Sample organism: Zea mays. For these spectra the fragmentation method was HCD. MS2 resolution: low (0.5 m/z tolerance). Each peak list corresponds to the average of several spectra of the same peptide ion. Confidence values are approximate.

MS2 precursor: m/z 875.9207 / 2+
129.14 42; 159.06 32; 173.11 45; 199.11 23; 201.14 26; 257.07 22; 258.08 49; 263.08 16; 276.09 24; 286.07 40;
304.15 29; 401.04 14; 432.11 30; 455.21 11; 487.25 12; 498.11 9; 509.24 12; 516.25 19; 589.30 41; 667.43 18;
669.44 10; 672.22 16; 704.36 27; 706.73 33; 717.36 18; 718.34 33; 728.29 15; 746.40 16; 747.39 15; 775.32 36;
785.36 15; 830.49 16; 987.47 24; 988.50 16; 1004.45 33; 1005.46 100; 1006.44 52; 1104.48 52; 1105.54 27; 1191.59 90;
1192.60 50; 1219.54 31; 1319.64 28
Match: SSEQQSVETADSLLEK
Probability correct: 0.99
Modified residues: none | Matched intensity: 62%
Identified fragments:
1005.46 → y9
1191.59 → y11
1104.48 → y10
1006.44 → y9 13C
1192.60 → y11 13C
258.08 → y2-H2O
129.14 → y1-H2O
589.30 → y5
286.07 → b3-H2O
775.32 → y7
432.11 → b4
304.15 → b3
1319.64 → y12
704.36 → y6
1105.54 → y10 13C
276.09 → y2 or a3
987.47 → y9-H2O
746.40 → b7
988.50 → y9-H2O 13C
728.29 → b7-H2O